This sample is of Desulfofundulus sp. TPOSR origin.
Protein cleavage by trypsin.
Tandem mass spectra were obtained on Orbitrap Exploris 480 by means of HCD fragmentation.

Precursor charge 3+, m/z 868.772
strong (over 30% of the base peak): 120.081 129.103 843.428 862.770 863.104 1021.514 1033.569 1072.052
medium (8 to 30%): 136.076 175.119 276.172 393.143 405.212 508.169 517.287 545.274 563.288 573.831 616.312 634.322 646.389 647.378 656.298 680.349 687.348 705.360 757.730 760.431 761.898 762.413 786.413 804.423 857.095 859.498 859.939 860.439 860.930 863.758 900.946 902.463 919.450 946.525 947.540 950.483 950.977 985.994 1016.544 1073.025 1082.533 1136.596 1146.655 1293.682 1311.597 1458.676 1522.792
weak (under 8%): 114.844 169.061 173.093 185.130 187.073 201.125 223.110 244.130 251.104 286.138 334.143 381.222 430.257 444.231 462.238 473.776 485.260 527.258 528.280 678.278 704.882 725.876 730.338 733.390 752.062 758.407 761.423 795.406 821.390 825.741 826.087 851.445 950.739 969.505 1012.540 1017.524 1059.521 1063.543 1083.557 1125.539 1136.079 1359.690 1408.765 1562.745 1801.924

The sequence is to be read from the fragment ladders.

Precursor: m/z 868.772; charge: 3+; neutral mass: 2603.294 Da.

The y-ion series, read from the C-terminus, with a start of 19.018 (water plus a proton):
y1 175.119: +156.101 = R
y3 405.212: +230.093 = a gap that could be E + T, or M + V
y5 646.389: +241.177 = a gap that could be K + L/I
y6 760.431: +114.042 = N
y7 859.498: +99.067 = V
y8 946.525: +87.027 = S
y9 1033.569: +87.044 = S
y10 1146.655: +113.086 = L/I
y12 1408.765: +262.110 = a gap that could be D + F
y? 1522.792: +114.027 = maybe N, or G + G
From the final y ion to the full peptide (MH+): 1081.51 = a gap (residues unknown)

b ladder, read from the N-terminal end, beginning with a proton (1.007):
b? 187.073: +186.066 = a gap that could be W, or A + D, or E + G
b? 334.143: +147.070 = F
b? 462.238: +128.095 = K
b? 563.288: +101.050 = T
b? 634.322: +71.034 = A
b? 705.360: +71.038 = A
b? 804.423: +99.063 = V
b? 919.450: +115.027 = D
b? 1082.533: +163.083 = Y
b? 1311.597: +229.064 = a gap that could be D + N
b? 1458.676: +147.079 = F

Across the two ladders, b 1311.597 to the complement of y 1408.765: 115.05 = D

Sequence with mass gaps: [186.066]FKTAAVDY[114.027]DFLSSVN[241.177][230.093]R. L is written for L/I.

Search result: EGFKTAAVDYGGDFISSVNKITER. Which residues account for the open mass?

EG accounts for the 186.066 gap (calc. 186.064).
GG accounts for the 114.027 gap (calc. 114.043).
KI accounts for the 241.177 gap (calc. 241.179).
TE accounts for the 230.093 gap (calc. 230.090).
The whole peptide comes to 2603.287 Da, against 2603.294 measured.

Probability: 99%
Annotated peaks: y9 = 1033.569 | prec-NH3 3+ = 863.104 | immonium F = 120.081 | prec-H2O 3+ = 862.770 | y20 2+ = 1072.052 | y15 2+ = 843.428 | y19 2+ = 1021.514 | y6 = 760.431 | y10 = 1146.655 | y8 = 946.525 | y18 2+ = 985.994 | y16 2+ = 900.946 | y1 = 175.119 | y9 2+ = 517.287 | immonium Y = 136.076 | y17 2+ isotope = 950.977 | b13 = 1311.597 | y11 2+ = 647.378 | b9 = 919.450 | y17 2+ = 950.483 | b8 = 804.423 | y7 = 859.498 | y3 = 405.212 | b6 = 634.322 | y21 3+ = 757.730 | b5 = 563.288 | y14 = 1522.792 | b8-H2O = 786.413 | b13 2+ = 656.298 | int(FK) = 276.172 | b7 = 705.360 | b5-H2O = 545.274 | y10 2+ = 573.831 | int(DYGG) = 393.143 | y14 2+ = 761.898 | b6-H2O = 616.312 | b7-H2O = 687.348 | b14 = 1458.676 | y9-NH3 = 1016.544 | b10 = 1082.533 | y5 = 646.389 | y13 2+ = 733.390 | b4 = 462.238 | y20-NH3 2+ = 1063.543 | b4-NH3 2+ = 223.110 | y21 2+ = 1136.079 | y8 2+ = 473.776 | b2 = 187.073 | b3 = 334.143 | b4-H2O = 444.231 | y12 = 1408.765 | int(TAA) = 244.130 | y12 2+ = 704.882 | y7 2+ = 430.257 | b2-H2O = 169.061 | b16-NH3 2+ = 821.390 | int(IS) = 201.125 | int(TA) = 173.093